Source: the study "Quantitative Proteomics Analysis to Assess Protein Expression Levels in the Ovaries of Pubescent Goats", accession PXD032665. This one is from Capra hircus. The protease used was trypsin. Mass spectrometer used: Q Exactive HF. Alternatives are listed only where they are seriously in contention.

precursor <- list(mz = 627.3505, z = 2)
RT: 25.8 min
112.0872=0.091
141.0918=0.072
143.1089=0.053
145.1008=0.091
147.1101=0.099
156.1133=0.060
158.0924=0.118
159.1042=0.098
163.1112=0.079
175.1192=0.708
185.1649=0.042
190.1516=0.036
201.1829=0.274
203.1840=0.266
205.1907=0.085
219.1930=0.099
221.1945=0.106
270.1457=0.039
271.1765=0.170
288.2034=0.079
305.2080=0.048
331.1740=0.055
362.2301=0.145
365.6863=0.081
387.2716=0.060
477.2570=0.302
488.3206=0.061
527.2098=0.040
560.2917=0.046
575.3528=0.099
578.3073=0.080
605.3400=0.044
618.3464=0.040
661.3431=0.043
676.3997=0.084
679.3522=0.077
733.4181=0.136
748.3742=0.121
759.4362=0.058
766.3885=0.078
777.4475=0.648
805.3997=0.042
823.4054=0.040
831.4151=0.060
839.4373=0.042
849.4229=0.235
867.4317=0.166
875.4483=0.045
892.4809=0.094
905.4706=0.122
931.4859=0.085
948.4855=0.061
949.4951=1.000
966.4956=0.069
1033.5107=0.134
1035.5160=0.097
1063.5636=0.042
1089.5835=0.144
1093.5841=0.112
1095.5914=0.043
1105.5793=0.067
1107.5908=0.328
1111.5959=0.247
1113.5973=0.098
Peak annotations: 175.1192 (y1 +R), 288.2034 (y2 +L), 387.2716 (y3 +V), 488.3206 (y4 +T), 575.3528 (y5 +S), 676.3997 (y6 +T), 777.4475 (y7 +T), 892.4809 (y8 +D), 362.2301 (b1 +[iTRAQ8plex]-G), 477.2570 (b2 +D), 578.3073 (b3 +T), 679.3522 (b4 +T), 766.3885 (b5 +S), 867.4317 (b6 +T), 966.4956 (b7 +V), 158.0924 (y1-NH3), 271.1765 (y2-NH3), 759.4362 (y7-H2O), 875.4483 (y8-NH3), 560.2917 (b3-H2O), 661.3431 (b4-H2O), 748.3742 (b5-H2O), 849.4229 (b6-H2O), 948.4855 (b7-H2O), 839.4373 (a6), 618.3464 (prec-H2O++), 112.0872 (immonium R-NH3)
Leading candidate: [iTRAQ8plex]-GDTTSTVLR
How sure: very strong
Calculated monoisotopic mass: 1252.6930 Da; Precursor error: -5.2 ppm; Protein: Collagen type XII alpha 1 chain (COL12A1, A0A452F8J7); Protein's organism: Capra hircus